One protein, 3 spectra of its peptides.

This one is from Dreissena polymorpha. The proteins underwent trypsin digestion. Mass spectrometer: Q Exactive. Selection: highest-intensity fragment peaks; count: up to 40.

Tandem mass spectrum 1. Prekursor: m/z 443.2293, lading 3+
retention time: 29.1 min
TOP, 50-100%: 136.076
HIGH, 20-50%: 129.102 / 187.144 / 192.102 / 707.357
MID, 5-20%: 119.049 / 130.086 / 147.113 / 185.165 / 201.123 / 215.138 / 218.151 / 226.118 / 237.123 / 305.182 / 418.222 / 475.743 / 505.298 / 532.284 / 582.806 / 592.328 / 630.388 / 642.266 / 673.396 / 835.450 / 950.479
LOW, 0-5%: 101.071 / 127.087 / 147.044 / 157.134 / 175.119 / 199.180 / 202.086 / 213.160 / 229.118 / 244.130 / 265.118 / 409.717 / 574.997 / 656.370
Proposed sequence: YTLDKDSSISAK 0.99
Assigned peaks: y1-H2O = 129.102, y1-NH3 = 130.086, Y immonium = 136.076, y1 = 147.113, int(TL-CO) = 187.144, y2-NH3 = 201.123, int(TL) = 215.138, y2 = 218.151, int(LD) = 229.118, a2 = 237.123, int(DK) = 244.130, b2 = 265.118, y3 = 305.182, y8-NH3 2+ = 409.717, y9 2+ = 475.743, y5 = 505.298, y10 2+ = 532.284, y11 2+ = 582.806, y6 = 592.328, y7 = 707.357, y8 = 835.450, y9 = 950.479

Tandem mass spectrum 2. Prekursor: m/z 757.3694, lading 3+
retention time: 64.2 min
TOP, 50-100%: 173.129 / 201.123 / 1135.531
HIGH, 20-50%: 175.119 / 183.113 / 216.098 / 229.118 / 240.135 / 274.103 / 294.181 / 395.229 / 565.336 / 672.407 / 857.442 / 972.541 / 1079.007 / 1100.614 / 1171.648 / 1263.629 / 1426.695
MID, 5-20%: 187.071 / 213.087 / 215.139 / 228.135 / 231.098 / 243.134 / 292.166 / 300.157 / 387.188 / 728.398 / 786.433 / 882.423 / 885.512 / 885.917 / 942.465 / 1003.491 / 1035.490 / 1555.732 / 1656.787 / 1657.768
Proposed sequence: LSGELNTEYKYDEYGLTFK 0.99
Assigned peaks: a2 = 173.129, b2-H2O = 183.113, int(GE) = 187.071, b2 = 201.123, int(TE-H2O) = 213.087, int(LT) = 215.139, int(NT) = 216.098, int(LN) = 228.135, int(TE) = 231.098, b3-H2O = 240.135, int(EL) = 243.134, int(SGE) = 274.103, int(YK) = 292.166, y2 = 294.181, int(GEL) = 300.157, b4 = 387.188, y3 = 395.229, y5 = 565.336, y6 = 728.398, y7 = 857.442, y14 2+ = 885.917, y15 2+ = 942.465, y17 2+ = 1035.490, y18 2+ = 1079.007, y9 = 1135.531, y10 = 1263.629, y11 = 1426.695, y12 = 1555.732, y13 = 1656.787

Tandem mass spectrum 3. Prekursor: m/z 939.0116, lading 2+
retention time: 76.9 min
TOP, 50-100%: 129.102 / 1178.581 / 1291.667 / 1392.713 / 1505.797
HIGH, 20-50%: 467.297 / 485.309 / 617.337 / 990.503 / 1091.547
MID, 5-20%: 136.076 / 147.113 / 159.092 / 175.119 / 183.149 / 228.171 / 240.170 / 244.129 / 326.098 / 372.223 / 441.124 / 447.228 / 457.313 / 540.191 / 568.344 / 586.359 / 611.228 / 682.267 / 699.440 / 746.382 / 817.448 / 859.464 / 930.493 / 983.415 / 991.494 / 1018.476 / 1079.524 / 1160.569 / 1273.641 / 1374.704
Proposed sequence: SGVKLTLSTMLEGLSAGGR 0.99
Assigned peaks: y1 = 175.119, int(VK) = 228.171, b3 = 244.129, b4 = 372.223, y5 = 447.228, a5 = 457.313, b5-H2O = 467.297, b5 = 485.309, b6-H2O = 568.344, b6 = 586.359, y7 = 617.337, b7 = 699.440, y8 = 746.382, y16 2+ = 817.448, y9 = 859.464, prec-NH3 2+ = 930.493, y10 = 990.503, y11 = 1091.547, y12-H2O = 1160.569, y12 = 1178.581, y13 = 1291.667, y14-H2O = 1374.704, y14 = 1392.713, y15 = 1505.797

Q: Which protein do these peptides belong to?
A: Voltage-dependent anion-selective channel protein 2 (DPMN_181893, A0A9D4DEK2).

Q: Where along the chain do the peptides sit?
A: LSGELNTEYKYDEYGLTFK (53-71), YTLDKDSSISAK (224-235), SGVKLTLSTMLEGLSAGGR (252-270).

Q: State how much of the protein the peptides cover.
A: Coverage: 50 of 280 residues, 18%.